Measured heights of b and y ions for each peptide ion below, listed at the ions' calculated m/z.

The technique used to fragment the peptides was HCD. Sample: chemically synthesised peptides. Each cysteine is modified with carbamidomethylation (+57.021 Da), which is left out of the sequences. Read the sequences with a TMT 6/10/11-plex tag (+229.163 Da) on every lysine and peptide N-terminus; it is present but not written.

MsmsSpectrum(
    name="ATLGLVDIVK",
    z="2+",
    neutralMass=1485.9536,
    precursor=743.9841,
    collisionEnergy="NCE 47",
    mz_values=[301.207, 376.276, 402.255, 475.344, 515.339, 572.361, 588.428, 685.445, 703.455, 784.513, 802.524, 899.540, 915.608, 972.629, 1012.624],
    intensity_values=[1000, 760, 990, 350, 350, 940, 230, 340, 110, 90, 40, 380, 10, 30, 20],
    ann=["b1", "y1", "b2", "y2", "b3", "b4", "y3", "b5", "y4", "b6", "y5", "b7", "y6", "y7", "b8"]
)

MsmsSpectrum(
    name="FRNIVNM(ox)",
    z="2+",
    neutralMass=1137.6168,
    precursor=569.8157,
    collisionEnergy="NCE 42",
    mz_values=[166.053, 280.096, 377.239, 380.737, 430.271, 487.293, 533.340, 647.383, 760.467, 859.535, 973.578],
    intensity_values=[317, 268, 293, 902, 1000, 951, 171, 268, 341, 268, 98],
    ann=["y1", "y2", "b1", "b4++", "b5++", "b6++", "b2", "b3", "b4", "b5", "b6"]
)

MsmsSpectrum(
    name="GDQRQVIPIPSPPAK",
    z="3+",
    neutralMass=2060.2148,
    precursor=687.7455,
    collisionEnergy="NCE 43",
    mz_values=[272.686, 287.192, 321.213, 343.693, 376.276, 402.219, 407.722, 447.313, 457.256, 513.798, 530.277, 544.366, 562.325, 618.867, 641.418, 667.393, 686.378, 710.909, 728.450, 814.437, 825.503, 830.509, 843.480, 913.505, 1026.589, 1035.640, 1236.726],
    intensity_values=[500, 60, 590, 440, 960, 690, 540, 360, 460, 360, 90, 970, 420, 120, 1000, 20, 70, 10, 160, 50, 160, 20, 20, 70, 50, 20, 20],
    ann=["y3++", "b1", "y4++", "b4++", "y1", "b2", "b5++", "y2", "b6++", "b7++", "b3", "y3", "b8++", "b9++", "y4", "b10++", "b4", "b11++", "y5", "b5", "y6", "y13++", "b14++", "b6", "b7", "y8", "b9"]
)

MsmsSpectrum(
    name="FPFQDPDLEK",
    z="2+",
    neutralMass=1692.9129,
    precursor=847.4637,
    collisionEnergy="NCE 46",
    mz_values=[376.276, 377.239, 474.291, 505.318, 618.402, 621.360, 733.429, 749.418, 830.482, 864.445, 945.509, 1076.525],
    intensity_values=[820, 1000, 120, 350, 570, 100, 110, 50, 620, 140, 50, 40],
    ann=["y1", "b1", "b2", "y2", "y3", "b3", "y4", "b4", "y5", "b5", "y6", "b7"]
)